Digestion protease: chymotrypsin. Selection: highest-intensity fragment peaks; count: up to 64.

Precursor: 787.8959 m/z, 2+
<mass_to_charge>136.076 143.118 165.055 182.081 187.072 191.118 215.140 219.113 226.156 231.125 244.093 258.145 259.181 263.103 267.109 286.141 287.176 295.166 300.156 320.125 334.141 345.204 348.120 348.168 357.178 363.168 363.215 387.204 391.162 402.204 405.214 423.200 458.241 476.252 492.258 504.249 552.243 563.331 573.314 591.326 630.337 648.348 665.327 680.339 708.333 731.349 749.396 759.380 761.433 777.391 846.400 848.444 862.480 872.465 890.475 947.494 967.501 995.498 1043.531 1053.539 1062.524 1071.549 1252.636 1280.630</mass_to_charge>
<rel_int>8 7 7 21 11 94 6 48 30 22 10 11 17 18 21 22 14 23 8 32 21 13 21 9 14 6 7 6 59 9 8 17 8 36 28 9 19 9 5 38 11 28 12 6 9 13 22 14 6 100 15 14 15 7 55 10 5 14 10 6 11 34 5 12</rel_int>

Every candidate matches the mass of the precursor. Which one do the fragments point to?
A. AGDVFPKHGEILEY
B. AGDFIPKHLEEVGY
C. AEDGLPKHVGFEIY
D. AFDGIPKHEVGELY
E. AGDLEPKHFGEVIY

D, namely AFDGIPKHEVGELY. Matched b and y ions stand at 2 for A, 6 for B, 5 for C, 10 for D and 6 for E.

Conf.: secure, 99%
Assignments:
y1 182.081
y2 295.166
y7 846.400
y9 1071.549
b2 219.113
b3 334.141
b4 391.162
b5 504.249
b9 995.498
b12 1280.630
y9-H2O 1053.539
b8-H2O 848.444
a2 191.118
a4 363.168
a5 476.252
a9 967.501
a12 1252.636
int(DGI) 286.141
int(GEL) 300.156
int(FDG) 320.125
int(PKH) 363.215
int(HEVG) 423.200
int(PKHE) 492.258
int(PKHEV) 591.326
int(PKHEVG) 648.348
imm. Y 136.076